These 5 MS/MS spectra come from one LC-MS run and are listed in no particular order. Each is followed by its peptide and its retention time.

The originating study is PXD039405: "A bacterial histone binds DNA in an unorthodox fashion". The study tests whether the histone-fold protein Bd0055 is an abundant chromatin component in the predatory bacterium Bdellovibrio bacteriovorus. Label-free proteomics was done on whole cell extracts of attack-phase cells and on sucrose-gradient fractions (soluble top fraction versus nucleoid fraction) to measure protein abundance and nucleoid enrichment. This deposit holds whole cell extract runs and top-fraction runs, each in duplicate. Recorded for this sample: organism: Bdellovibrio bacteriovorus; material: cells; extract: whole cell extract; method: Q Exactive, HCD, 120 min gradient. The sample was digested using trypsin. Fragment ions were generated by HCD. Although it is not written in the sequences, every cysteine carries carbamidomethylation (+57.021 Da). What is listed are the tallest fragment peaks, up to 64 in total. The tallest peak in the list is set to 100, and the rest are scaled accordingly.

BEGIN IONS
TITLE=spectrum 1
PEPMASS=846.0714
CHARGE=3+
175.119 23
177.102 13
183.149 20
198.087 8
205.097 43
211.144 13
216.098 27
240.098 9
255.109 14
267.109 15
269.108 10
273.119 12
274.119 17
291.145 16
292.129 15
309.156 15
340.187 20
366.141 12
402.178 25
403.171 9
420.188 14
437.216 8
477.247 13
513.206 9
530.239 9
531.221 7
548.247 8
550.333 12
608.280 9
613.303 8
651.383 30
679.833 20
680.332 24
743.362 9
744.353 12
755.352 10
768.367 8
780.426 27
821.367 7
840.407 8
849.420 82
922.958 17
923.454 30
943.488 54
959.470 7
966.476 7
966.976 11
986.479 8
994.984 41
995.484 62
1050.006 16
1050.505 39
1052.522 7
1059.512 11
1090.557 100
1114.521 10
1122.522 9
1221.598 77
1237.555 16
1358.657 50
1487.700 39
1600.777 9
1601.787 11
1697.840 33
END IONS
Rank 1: FGSQQGSFPIEHMFYETYVLR (0.99)
What each peak is:
y1: 175.119
a2: 177.102
internal PI-CO: 183.149
internal SQ-H2O: 198.087
b2: 205.097
internal PI: 211.144
internal SQ: 216.098
internal GSQ-H2O: 255.109
internal EH: 267.109
internal HM: 269.108
internal GSQ: 273.119
b3-H2O: 274.119
b3: 292.129
internal PIE: 340.187
b4-H2O: 402.178
b4: 420.188
internal PIEH: 477.247
b5-H2O: 530.239
b5-NH3: 531.221
b5: 548.247
y4: 550.333
y5: 651.383
y10(2+): 679.833
y10(2+) 13C: 680.332
y11(2+): 744.353
internal PIEHMF: 755.352
y6: 780.426
y13(2+): 849.420
y14(2+): 922.958
y14(2+) 13C: 923.454
y7: 943.488
y15(2+): 966.476
y15(2+) 13C: 966.976
y16-NH3(2+): 986.479
y16(2+): 994.984
y16(2+) 13C: 995.484
y17-H2O(2+): 1050.006
y17-NH3(2+): 1050.505
y8: 1090.557
y18-NH3(2+): 1114.521
y9: 1221.598
y10: 1358.657
y11: 1487.700
y12: 1600.777
y12 13C: 1601.787
y13: 1697.840
Eluted at 127.8 min

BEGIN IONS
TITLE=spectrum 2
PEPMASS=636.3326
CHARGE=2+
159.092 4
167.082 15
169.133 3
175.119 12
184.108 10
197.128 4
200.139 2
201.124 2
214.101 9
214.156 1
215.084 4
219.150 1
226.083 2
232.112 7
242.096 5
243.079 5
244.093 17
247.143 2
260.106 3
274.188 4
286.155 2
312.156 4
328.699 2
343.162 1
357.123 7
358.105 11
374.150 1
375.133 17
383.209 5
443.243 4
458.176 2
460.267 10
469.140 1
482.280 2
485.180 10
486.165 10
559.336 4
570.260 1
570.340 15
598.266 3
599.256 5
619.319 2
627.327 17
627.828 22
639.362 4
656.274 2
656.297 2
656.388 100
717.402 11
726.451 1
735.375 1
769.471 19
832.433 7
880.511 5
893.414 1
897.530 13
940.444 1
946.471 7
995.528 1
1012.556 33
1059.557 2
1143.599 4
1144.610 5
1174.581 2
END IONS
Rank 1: QMDQLPVWVR (0.99)
What each peak is:
W immonium: 159.092
internal PV-CO: 169.133
y1: 175.119
internal PV: 197.128
a2: 232.112
b2-H2O: 242.096
b2-NH3: 243.079
internal DQ: 244.093
b2: 260.106
y2: 274.188
internal VW: 286.155
y5(2+): 328.699
b3-H2O: 357.123
b3-NH3: 358.105
b3: 375.133
internal PVW: 383.209
y3-NH3: 443.243
y3: 460.267
internal PVWV: 482.280
b4-H2O: 485.180
b4-NH3: 486.165
y4: 559.336
b5-H2O: 598.266
b5-NH3: 599.256
parent-H2O(2+): 627.327
parent-H2O(2+) 13C: 627.828
y5-NH3: 639.362
y5: 656.388
y6: 769.471
y7-NH3: 880.511
y7: 897.530
y8-NH3: 995.528
y8: 1012.556
y9: 1143.599
y9 13C: 1144.610
Another precursor seems to contribute: VDLNDFPANLR, charge 2, m/z 637.33; its peaks: y5 570.340, y6 717.402, y7 832.433, y8 946.471, y9 1059.557, y10 1174.581
Eluted at 113.7 min

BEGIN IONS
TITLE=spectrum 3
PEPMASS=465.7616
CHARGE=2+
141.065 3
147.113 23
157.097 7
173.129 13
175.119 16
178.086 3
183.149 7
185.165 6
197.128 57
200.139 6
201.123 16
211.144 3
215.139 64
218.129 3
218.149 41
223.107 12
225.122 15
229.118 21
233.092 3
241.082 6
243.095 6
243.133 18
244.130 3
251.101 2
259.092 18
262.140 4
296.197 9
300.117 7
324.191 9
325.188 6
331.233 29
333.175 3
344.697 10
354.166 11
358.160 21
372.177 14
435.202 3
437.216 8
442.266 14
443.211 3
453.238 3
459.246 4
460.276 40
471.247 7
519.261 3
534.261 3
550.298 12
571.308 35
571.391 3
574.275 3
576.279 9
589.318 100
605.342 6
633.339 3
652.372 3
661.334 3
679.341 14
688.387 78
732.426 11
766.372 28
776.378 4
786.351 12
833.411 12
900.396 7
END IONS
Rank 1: ELVEELAK (0.99)
What each peak is:
y1: 147.113
y2-H2O: 200.139
y2-NH3: 201.123
a2: 215.139
y2: 218.149
b2-H2O: 225.122
internal VE: 229.118
internal EE-H2O: 241.082
b2: 243.133
internal EE: 259.092
b3-H2O: 324.191
y3: 331.233
y6(2+): 344.697
internal EEL-H2O: 354.166
internal VEE: 358.160
internal EEL: 372.177
y4-H2O: 442.266
internal EELA: 443.211
b4-H2O: 453.238
y4: 460.276
b4: 471.247
y5-H2O: 571.308
y5: 589.318
y6: 688.387
Another precursor seems to contribute: YSELFDR, charge 2, m/z 465.22; its peaks: y1 175.119, b2 251.101, y3 437.216, y4 550.298, y5 679.341, y6 766.372
Eluted at 75.3 min

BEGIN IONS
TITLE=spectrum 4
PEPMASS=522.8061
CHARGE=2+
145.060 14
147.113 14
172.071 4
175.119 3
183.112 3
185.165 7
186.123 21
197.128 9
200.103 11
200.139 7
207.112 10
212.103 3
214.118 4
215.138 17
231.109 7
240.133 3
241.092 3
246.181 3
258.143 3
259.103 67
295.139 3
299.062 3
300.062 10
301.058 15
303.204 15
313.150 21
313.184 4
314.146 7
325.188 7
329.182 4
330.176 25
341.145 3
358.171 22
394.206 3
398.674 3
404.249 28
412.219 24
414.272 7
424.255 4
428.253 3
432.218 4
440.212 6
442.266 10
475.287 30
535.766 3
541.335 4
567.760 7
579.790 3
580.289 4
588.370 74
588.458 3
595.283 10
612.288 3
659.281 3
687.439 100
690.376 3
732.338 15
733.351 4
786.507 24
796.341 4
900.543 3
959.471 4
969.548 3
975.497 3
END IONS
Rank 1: SGNVVIATGVK (0.99)
What each peak is:
b2: 145.060
y1: 147.113
internal GN: 172.071
internal NV-CO: 186.123
internal NV: 214.118
a3: 231.109
internal TGV-H2O: 240.133
b3-H2O: 241.092
y2: 246.181
internal TGV: 258.143
b3: 259.103
y3: 303.204
internal NVV: 313.184
internal ATGV: 329.182
a4: 330.176
b4-NH3: 341.145
b4: 358.171
y4: 404.249
b5-NH3: 440.212
y9-NH3(2+): 442.266
y5: 475.287
y6: 588.370
y7: 687.439
y8: 786.507
y9: 900.543
Eluted at 59.3 min

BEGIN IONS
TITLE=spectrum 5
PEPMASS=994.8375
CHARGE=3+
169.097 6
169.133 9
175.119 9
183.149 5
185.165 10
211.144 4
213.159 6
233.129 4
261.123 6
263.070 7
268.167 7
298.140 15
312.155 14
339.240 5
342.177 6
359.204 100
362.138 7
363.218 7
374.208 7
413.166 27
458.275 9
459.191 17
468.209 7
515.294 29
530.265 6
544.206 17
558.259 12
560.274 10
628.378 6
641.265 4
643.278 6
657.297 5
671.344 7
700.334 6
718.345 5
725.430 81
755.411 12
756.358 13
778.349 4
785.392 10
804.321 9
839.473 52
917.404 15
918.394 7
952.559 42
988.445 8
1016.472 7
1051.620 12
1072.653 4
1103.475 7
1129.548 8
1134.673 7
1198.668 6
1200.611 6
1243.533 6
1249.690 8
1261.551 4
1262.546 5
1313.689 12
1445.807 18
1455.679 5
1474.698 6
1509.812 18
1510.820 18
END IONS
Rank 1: VLPAEDMPYLADGTPVDM(+15.99)VLNPLGVPSR (0.99)
What each peak is:
internal PA: 169.097
y1: 175.119
internal LP-CO: 183.149
a2: 185.165
internal LP: 211.144
b2: 213.159
internal PY-CO: 233.129
internal PY: 261.123
internal DM(+15.99): 263.070
internal PLG: 268.167
internal PAE: 298.140
internal PVD: 312.155
y3-NH3: 342.177
y3: 359.204
internal VDM(+15.99): 362.138
y7(2+): 363.218
internal PYL: 374.208
internal PAED: 413.166
y4: 458.275
internal PVDM(+15.99): 459.191
y5: 515.294
internal PAEDM: 544.206
internal PVDM(+15.99)V: 558.259
internal PYLAD: 560.274
y6: 628.378
internal PVDM(+15.99)VL: 671.344
y7: 725.430
y14(2+): 755.411
b7: 756.358
y8: 839.473
y9: 952.559
b9: 1016.472
y10: 1051.620
b10: 1129.548
y11: 1198.668
y12-CH4SO: 1249.690
y12: 1313.689
y14-CH4SO: 1445.807
b14-H2O: 1455.679
y14: 1509.812
y14 13C: 1510.820
Eluted at 137.1 min